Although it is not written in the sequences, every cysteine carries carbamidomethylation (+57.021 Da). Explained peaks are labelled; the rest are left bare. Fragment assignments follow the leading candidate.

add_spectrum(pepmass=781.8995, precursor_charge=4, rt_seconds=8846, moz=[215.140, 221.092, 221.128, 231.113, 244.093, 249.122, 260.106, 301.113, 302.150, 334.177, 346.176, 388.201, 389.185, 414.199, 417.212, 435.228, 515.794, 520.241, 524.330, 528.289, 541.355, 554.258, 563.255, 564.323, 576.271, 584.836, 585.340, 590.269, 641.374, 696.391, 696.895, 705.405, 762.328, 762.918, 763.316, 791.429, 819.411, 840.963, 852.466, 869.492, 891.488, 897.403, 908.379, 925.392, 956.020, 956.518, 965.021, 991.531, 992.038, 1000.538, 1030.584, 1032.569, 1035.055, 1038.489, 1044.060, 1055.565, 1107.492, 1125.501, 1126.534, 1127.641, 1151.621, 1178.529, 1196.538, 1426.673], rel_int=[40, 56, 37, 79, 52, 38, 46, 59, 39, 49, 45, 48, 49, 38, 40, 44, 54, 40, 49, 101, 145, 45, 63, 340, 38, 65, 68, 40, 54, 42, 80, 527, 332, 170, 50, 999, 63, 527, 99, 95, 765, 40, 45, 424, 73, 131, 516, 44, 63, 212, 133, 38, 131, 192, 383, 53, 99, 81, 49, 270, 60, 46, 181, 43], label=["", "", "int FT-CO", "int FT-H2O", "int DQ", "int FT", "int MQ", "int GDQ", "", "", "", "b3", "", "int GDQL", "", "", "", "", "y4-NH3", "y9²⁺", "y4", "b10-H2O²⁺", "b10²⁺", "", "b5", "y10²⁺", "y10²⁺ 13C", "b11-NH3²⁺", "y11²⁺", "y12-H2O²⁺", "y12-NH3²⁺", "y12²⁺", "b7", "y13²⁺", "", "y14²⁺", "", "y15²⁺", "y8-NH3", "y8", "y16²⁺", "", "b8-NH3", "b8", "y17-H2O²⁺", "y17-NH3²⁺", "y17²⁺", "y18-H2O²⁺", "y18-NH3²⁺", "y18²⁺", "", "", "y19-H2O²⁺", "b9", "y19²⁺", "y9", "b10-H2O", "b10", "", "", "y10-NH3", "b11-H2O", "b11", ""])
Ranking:
* KMQMGGEYLSAFTVGDQLLWGAAEPLRR, 0.99
Precursor error: +1.8 ppm; Matched intensity: 83%; Bond coverage: 17 of 27; Protein: Aspartate-semialdehyde dehydrogenase (asd, Q1LKH8); Residues: 343-370; Taxon: Cupriavidus metallidurans; Stretches of unproven order: K1-Q3, M4-G5, G6-E7, G21-E24, P25-R28

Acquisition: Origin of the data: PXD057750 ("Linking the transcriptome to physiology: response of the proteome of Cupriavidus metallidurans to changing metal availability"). The sample was taken from Cupriavidus metallidurans CH34. Experimental condition: medium: Tris-buffered mineral salt medium with sodium gluconate. Digested with trypsin. How were the spectra acquired? On Orbitrap Exploris 480, using HCD.